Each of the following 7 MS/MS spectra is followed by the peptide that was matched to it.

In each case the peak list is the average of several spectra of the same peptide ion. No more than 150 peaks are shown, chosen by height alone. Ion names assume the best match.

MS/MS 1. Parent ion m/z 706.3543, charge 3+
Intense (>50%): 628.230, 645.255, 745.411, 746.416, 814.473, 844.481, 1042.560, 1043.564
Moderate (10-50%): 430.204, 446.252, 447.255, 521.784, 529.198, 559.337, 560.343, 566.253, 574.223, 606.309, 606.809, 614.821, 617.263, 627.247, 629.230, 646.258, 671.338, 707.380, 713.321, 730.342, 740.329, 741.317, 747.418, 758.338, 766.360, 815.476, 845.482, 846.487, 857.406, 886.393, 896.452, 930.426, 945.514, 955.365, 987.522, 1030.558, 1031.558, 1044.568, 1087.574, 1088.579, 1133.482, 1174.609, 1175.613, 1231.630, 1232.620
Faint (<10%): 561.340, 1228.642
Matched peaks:
mz,ion
430.204,SGWV internal
446.252,y4
447.255,y4 iso1
559.337,y5
560.343,y5 iso1
561.340,y5 iso2
574.223,b6
617.263,a7
627.247,b7-H2O
628.230,b7-NH3
629.230,b7-NH3 iso1
645.255,b7
646.258,b7 iso1
671.338,y12-H2O^2
730.342,a8
740.329,b8-H2O
741.317,b8-NH3
745.411,y6
746.416,y6 iso1
747.418,y6 iso2
758.338,b8
844.481,y7
845.482,y7 iso1
846.487,y7 iso2
886.393,b9
1030.558,y8
1031.558,y8 iso1
1087.574,y9
1088.579,y9 iso1
1174.609,y10
1175.613,y10 iso1
1231.630,y11
1232.620,y11 iso1
Ranking:
- MNAEGAALQGSGWVWLALDK | confident

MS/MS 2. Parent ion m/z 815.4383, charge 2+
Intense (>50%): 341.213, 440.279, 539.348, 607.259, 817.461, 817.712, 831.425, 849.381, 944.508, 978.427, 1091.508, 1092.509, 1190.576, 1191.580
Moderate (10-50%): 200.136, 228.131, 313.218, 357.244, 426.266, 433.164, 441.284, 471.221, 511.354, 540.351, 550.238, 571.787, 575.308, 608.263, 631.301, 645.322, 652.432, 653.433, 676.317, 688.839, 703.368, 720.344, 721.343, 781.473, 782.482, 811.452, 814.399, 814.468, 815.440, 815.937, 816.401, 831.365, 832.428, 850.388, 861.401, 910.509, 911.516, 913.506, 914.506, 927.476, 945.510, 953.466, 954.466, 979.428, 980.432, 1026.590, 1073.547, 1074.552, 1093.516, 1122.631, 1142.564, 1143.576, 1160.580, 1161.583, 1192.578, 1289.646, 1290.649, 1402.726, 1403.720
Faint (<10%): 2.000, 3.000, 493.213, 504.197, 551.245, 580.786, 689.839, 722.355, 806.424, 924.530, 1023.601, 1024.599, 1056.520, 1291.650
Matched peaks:
mz,ion
200.136,a2
228.131,b2
313.218,a3
341.213,b3
440.279,b4
441.284,b4 iso1
493.213,y5
511.354,a5
539.348,b5
540.351,b5 iso1
550.238,y6
551.245,y6 iso1
607.259,y7
608.263,y7 iso1
645.322,y13^2
652.432,b6
653.433,b6 iso1
720.344,y8
721.343,y8 iso1
722.355,y8 iso2
781.473,b7
782.482,b7 iso1
806.424,p-H2O^2
831.365,y9-H2O
849.381,y9
850.388,y9 iso1
910.509,b8
911.516,b8 iso1
978.427,y10
979.428,y10 iso1
980.432,y10 iso2
1023.601,b9
1091.508,y11
1092.509,y11 iso1
1093.516,y11 iso2
1190.576,y12
1191.580,y12 iso1
1192.578,y12 iso2
1289.646,y13
1290.649,y13 iso1
1291.650,y13 iso2
1402.726,y14
1403.720,y14 iso1
Ranking:
- NLLVVLEELGGGDSSK | confident

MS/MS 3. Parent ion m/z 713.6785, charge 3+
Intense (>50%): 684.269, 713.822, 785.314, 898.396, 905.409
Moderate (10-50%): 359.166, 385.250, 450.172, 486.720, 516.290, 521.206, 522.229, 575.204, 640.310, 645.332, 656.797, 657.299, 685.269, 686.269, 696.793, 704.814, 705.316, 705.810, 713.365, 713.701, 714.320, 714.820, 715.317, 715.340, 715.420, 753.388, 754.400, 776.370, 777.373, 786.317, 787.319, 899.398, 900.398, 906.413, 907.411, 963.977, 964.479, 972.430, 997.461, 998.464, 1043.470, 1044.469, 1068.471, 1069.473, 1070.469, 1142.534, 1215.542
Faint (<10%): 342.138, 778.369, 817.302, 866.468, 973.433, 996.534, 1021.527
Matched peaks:
mz,ion
450.172,y3
521.206,y4
684.269,y5
685.269,y5 iso1
686.269,y5 iso2
715.340,b6
785.314,y6
786.317,y6 iso1
787.319,y6 iso2
898.396,y7
899.398,y7 iso1
900.398,y7 iso2
972.430,b9
973.433,b9 iso1
997.461,y8
998.464,y8 iso1
1043.470,b10
1044.469,b10 iso1
1142.534,b11
Ranking:
- LIAEC[Carbamidomethyl]QAADAVVLTYAC[Carbamidomethyl]DR | confident

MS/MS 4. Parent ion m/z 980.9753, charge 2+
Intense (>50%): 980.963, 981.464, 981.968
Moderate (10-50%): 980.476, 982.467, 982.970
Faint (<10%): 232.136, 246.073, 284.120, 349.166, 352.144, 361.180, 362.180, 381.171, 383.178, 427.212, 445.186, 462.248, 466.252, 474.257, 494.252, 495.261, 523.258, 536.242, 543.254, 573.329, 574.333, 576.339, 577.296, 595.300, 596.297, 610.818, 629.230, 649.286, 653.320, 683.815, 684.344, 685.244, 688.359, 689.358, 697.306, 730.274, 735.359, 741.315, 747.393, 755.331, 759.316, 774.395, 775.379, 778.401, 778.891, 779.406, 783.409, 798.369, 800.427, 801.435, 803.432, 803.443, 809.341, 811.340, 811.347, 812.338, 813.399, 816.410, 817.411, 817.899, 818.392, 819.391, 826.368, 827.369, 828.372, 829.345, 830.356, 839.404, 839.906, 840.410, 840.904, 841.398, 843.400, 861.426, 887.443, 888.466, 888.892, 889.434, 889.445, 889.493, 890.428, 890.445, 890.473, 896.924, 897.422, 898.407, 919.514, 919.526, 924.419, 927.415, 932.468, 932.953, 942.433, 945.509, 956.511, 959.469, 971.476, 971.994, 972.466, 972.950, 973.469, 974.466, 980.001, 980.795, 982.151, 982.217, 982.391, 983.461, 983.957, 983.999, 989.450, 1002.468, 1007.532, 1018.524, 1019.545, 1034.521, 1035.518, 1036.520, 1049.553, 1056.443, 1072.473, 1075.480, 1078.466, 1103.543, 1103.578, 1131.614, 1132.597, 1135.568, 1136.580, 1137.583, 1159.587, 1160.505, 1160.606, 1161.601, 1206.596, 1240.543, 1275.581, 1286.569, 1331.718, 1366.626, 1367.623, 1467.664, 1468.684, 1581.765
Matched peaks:
mz,ion
232.136,y2
284.120,b3
361.180,y3
362.180,y3 iso1
381.171,b4
427.212,DPIT internal
474.257,y4
494.252,b5
495.261,b5 iso1
543.254,PITC[Carbamidomethyl]A internal
573.329,y5
574.333,y5 iso1
577.296,b6-H2O
595.300,b6
596.297,b6 iso1
683.815,y12^2
688.359,y6
755.331,b7
798.369,a8
816.410,y7
817.411,y7 iso1
826.368,b8
827.369,b8 iso1
839.404,y15^2
839.906,y15^2 iso1
840.410,y15^2 iso2
840.904,y15^2 iso3
887.443,y8
896.924,y16^2
897.422,y16^2 iso1
927.415,b9
972.466,p-NH3^2
980.963,p^2
981.464,p^2 iso1
981.968,p^2 iso2
1034.521,y9
1035.518,y9 iso1
1036.520,y9 iso2
1135.568,y10
1136.580,y10 iso1
1137.583,y10 iso2
1206.596,y11
1366.626,y12
1367.623,y12 iso1
1467.664,y13
Ranking:
- PADPITC[Carbamidomethyl]ATFAQDVIEGR | confident

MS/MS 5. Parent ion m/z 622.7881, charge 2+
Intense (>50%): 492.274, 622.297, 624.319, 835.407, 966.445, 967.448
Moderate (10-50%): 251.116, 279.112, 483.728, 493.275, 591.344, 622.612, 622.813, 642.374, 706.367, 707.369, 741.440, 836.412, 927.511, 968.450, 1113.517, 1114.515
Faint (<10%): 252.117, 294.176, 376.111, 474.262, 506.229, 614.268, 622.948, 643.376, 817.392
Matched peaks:
mz,ion
251.116,a2
252.117,a2 iso1
279.112,b2
294.176,y2
376.111,MED internal
474.262,y4-H2O
483.728,y8^2
492.274,y4
493.275,y4 iso1
591.344,y5
614.268,p-NH3^2
706.367,y6
707.369,y6 iso1
817.392,y7-H2O
835.407,y7
836.412,y7 iso1
966.445,y8
967.448,y8 iso1
968.450,y8 iso2
1113.517,y9
1114.515,y9 iso1
Ranking:
- MFMEDVPTFK | confident

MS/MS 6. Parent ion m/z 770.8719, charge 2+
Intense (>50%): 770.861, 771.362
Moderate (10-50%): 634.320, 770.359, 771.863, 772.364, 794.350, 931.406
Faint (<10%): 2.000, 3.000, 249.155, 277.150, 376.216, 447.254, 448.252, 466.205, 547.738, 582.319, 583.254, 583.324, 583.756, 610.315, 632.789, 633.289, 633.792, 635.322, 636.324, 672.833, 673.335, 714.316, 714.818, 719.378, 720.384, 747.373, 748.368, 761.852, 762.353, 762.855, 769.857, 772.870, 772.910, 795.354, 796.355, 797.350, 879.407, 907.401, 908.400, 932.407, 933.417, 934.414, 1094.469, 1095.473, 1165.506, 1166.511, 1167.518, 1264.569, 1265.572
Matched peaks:
mz,ion
249.155,a2
277.150,b2
376.216,b3
447.254,b4
448.252,b4 iso1
466.205,y7^2
547.738,y8^2
582.319,a5
583.254,y9^2
583.324,a5 iso1
583.756,y9^2 iso1
610.315,b5
632.789,y10^2
633.289,y10^2 iso1
633.792,y10^2 iso2
634.320,y5
635.322,y5 iso1
636.324,y5 iso2
714.316,y11^2
714.818,y11^2 iso1
719.378,a6
720.384,a6 iso1
747.373,b6
748.368,b6 iso1
761.852,p-H2O^2
762.353,p-NH3^2
762.855,p-NH3^2 iso1
770.861,p^2
771.362,p^2 iso1
771.863,p^2 iso2
772.364,p^2 iso3
794.350,y6
795.354,y6 iso1
796.355,y6 iso2
797.350,y6 iso3
879.407,a7
907.401,b7
908.400,b7 iso1
931.406,y7
932.407,y7 iso1
933.417,y7 iso2
934.414,y7 iso3
1094.469,y8
1095.473,y8 iso1
1165.506,y9
1166.511,y9 iso1
1167.518,y9 iso2
1264.569,y10
1265.572,y10 iso1
Ranking:
- LYVAYHC[Carbamidomethyl]PYAQR | confident

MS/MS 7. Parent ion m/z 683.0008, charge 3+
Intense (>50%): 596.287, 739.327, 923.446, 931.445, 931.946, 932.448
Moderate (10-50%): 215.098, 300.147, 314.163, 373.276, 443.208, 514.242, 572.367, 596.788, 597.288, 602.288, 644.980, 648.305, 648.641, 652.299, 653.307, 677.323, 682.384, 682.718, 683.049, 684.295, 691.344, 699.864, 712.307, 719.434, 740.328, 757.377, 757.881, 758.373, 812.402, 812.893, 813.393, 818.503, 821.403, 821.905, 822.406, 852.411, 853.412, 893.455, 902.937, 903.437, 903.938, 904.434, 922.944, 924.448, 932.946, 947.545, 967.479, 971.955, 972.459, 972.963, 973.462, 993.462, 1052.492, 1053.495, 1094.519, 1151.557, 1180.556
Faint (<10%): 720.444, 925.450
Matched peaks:
mz,ion
373.276,y3
572.367,y5
602.288,y15^3
644.980,y17^3
677.323,p-NH3^3
691.344,y12-NH3^2
699.864,y12^2
719.434,y6
720.444,y6 iso1
757.377,y13^2
757.881,y13^2 iso1
758.373,y13^2 iso2
812.402,y14-H2O^2
812.893,y14-NH3^2
813.393,y14-NH3^2 iso1
818.503,y7
821.403,y14^2
821.905,y14^2 iso1
822.406,y14^2 iso2
902.937,y15^2
903.437,y15^2 iso1
903.938,y15^2 iso2
904.434,y15^2 iso3
931.445,y16^2
931.946,y16^2 iso1
932.448,y16^2 iso2
932.946,y16^2 iso3
947.545,y8
Ranking:
- NAGYQDQEGHEVFAQLLK | confident

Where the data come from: The sample comes from Zea mays. Precursor fragmentation: CID.